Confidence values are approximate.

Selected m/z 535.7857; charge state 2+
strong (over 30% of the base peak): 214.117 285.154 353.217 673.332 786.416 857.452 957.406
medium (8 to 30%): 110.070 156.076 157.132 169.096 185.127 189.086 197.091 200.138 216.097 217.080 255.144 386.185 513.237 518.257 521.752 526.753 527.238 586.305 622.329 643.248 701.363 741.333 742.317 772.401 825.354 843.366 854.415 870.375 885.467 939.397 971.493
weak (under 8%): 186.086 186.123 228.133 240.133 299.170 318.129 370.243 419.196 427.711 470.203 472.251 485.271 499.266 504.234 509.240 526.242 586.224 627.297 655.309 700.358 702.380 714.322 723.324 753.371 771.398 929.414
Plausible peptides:
1. VNALSSLMVH | confident
Modified residues: none
Calculated mass: 1069.5590 Da
Intensity explained: 50%
Bonds covered: 9 of 9
Peptide ends: one end was not made by the enzyme
Assigned peaks: immonium H 110.070 | y1 156.076 | int AL-CO 157.132 | int AL 185.127 | int NA 186.086 | a2 186.123 | b2-NH3 197.091 | b2 214.117 | y2 255.144 | b3 285.154 | int NAL 299.170 | y3 386.185 | int SSLM 419.196 | b5 485.271 | y4 499.266 | y5 586.305 | y6 673.332 | y7 786.416 | y8 857.452 | y9 971.493

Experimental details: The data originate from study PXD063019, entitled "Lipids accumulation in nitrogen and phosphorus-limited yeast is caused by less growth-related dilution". Species in the dataset: Yarrowia lipolytica and Rhodotorula toruloides. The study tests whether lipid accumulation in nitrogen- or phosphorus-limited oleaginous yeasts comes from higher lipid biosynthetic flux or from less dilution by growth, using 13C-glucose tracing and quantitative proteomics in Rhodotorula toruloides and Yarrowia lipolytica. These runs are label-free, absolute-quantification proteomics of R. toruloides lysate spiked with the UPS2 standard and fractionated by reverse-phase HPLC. The protease used was trypsin. Spectra were acquired by HCD fragmentation.